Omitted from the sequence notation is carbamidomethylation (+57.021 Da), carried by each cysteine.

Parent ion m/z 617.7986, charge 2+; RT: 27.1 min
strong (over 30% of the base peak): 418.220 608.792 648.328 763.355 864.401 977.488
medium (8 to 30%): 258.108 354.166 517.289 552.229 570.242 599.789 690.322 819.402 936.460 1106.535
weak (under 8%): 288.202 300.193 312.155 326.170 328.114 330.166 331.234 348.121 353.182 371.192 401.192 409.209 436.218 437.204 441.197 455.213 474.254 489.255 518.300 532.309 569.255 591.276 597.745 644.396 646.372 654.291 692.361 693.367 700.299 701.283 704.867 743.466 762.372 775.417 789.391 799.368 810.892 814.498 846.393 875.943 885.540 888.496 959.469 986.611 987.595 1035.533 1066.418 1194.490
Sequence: QELTDMVWGR [confident]
Chemical formula: C53H83N15O17S
Calculated monoisotopic mass: 1233.5812 Da
Error: +1.2 ppm
Organism: Myxococcus xanthus
Precursor neutral mass: 1233.583 Da
Order taken from the database: W8-R10
Annotated peaks: 608.792 (precursor-H2O++) | 864.401 (y7) | 977.488 (y8) | 763.355 (y6) | 648.328 (y5) | 418.220 (y3) | 517.289 (y4) | 258.108 (b2) | 570.242 (b5-NH3) | 354.166 (b3-NH3) | 1106.535 (y9) | 455.213 (b4-NH3) | 569.255 (b5-H2O) | 371.192 (b3) | 353.182 (b3-H2O) | 401.192 (y3-NH3) | 312.155 (internal LTD-H2O) | 701.283 (b6-NH3) | 330.166 (internal LTD) | 846.393 (y7-H2O) | 799.368 (b7-H2O) | 348.121 (internal TDM) | 700.299 (b6-H2O) | 959.469 (y8-H2O)
Probable second peptide in the scan: SLVFVSEPMAR (2+), giving 300.193 (b3) | 690.322 (y6) | 789.391 (y7) | 936.460 (y8) | 1035.533 (y9)

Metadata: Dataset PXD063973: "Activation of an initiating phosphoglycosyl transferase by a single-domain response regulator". The sample analysed here came from Myxococcus xanthus DK 1622. The sample: strain: DK1622 background; material: cells. The digest was prepared with trypsin. Spectra from Orbitrap Exploris 480, fragmentation method HCD.